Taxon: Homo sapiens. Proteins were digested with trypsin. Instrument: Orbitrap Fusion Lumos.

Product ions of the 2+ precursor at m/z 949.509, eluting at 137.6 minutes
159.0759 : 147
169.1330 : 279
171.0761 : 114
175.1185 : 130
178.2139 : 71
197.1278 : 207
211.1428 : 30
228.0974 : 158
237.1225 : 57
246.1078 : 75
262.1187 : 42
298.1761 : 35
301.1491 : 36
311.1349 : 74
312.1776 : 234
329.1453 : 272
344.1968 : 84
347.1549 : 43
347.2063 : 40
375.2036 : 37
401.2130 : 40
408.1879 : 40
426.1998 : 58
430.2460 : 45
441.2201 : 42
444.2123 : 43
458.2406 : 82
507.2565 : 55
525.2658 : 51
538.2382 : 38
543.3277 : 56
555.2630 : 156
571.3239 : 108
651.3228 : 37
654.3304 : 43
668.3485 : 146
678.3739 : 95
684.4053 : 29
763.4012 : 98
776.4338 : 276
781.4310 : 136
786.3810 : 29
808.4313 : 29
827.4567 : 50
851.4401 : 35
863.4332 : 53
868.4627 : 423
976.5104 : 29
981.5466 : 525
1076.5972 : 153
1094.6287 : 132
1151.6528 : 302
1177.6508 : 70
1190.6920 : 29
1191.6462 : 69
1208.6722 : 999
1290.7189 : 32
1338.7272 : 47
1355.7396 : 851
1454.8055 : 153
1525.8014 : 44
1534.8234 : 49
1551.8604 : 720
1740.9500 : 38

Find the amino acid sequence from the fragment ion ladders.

Converting the precursor at m/z 949.509 (2+) to neutral mass gives 1897.003 Da.

y series (read from the C-terminus; start 19.018, water plus a proton):
y1 175.1185: +156.1007 = R
y2 312.1776: +137.0591 = H
y3 441.2201: +129.0425 = E
y4 555.2630: +114.0429 = N
y5 668.3485: +113.0855 = L/I
y6 781.4310: +113.0825 = L/I
y7 868.4627: +87.0317 = S
y8 981.5466: +113.0839 = L/I
y9 1094.6287: +113.0821 = L/I
y10 1151.6528: +57.0241 = G
y11 1208.6722: +57.0194 = G
y12 1355.7396: +147.0674 = F
y13 1454.8055: +99.0659 = V
y14 1551.8604: +97.0549 = P
Between the last y ion and the whole peptide (MH+): 346.15 = residues left unassigned

Stepping through the b ions from the N-terminus, beginning from a proton (1.007):
b2 159.0759: +158.0686 = maybe A + S, or G + T; order not shown
b3 246.1078: +87.0319 = S
b4 347.1549: +101.0471 = T
b5 444.2123: +97.0574 = P

Result: [158.0686]STPVFGGLLSLLNEHR, incomplete where a mass is shown. Mass does not tell L from I, so L stands for either.

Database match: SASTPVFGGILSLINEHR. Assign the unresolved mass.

SA accounts for the 158.0686 gap (calc. 158.069).
Peptide mass: 1897.006 Da (calculated).

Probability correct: 99%
Annotated peaks: 1208.6722 (y(11)) | 1355.7396 (y(12)) | 1551.8604 (y(14)) | 981.5466 (y(8)) | 868.4627 (y(7)) | 1151.6528 (y(10)) | 169.1330 (int(PV-CO)) | 776.4338 (y(14)++) | 329.1453 (b(4)-H2O) | 312.1776 (y(2)) | 197.1278 (int(PV)) | 228.0974 (b(3)-H2O) | 555.2630 (y(4)) | 1454.8055 (y(13)) | 159.0759 (b(2)) | 668.3485 (y(5)) | 781.4310 (y(6)) | 1094.6287 (y(9)) | 175.1185 (y(1)) | 571.3239 (int(PVFGGI)) | 678.3739 (y(12)++) | 344.1968 (int(PVF)) | 458.2406 (int(PVFGG)) | 246.1078 (b(3)) | 1191.6462 (y(11)-NH3) | 426.1998 (b(5)-H2O) | 525.2658 (b(6)-H2O) | 1534.8234 (y(14)-NH3) | 444.2123 (b(5)) | 347.1549 (b(4)) | 441.2201 (y(3)) | 262.1187 (int(FGG)) | 538.2382 (y(4)-NH3) | 651.3228 (y(5)-NH3) | 375.2036 (int(FGGI)) | 851.4401 (y(7)-NH3) | 298.1761 (int(TPV)) | 786.3810 (b(9)-H2O)